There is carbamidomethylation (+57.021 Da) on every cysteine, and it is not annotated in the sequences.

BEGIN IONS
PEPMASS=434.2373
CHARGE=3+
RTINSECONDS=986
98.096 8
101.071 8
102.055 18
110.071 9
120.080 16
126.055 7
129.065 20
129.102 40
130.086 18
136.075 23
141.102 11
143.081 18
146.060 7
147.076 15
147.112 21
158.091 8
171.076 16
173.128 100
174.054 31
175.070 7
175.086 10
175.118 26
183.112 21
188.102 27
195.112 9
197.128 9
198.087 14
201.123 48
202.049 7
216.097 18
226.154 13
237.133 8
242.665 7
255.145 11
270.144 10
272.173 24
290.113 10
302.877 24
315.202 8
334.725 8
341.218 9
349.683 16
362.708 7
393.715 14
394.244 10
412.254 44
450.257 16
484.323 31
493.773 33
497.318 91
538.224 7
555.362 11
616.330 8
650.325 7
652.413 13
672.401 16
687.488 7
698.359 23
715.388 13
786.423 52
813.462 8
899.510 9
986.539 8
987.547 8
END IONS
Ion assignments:
497.318 → y4
786.423 → y6
493.773 → y8^2
188.102 → a2
175.118 → y1
272.173 → y2
698.359 → y5-17
216.097 → b2
349.683 → y5-17^2
450.257 → y7^2
393.715 → y6^2
198.087 → b2-18
715.388 → y5
255.145 → y2-17
899.510 → y7
158.091 → y1-17
987.547 → y8+i
986.539 → y8
First choice: NTVSLAW(diox)PKPR [high, 90%]
Chemical formula: C58H93N17O17; Calculated mass: 1299.6935 Da; Error: -2.7 ppm; Share of listed intensity explained: 35%; Backbone bonds with an ion: 8 of 10; Neutral mass: 1299.690 Da; Residues whose order the peaks leave open: N1-T2, P8-K9

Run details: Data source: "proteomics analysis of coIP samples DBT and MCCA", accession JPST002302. In terms of species, the sample is from Mus musculus. Conditions of this sample: treatment: anti-MCCA antibody pull-down. Peptides were produced with trypsin as the protease. Which instrument and fragmentation? Q Exactive and HCD.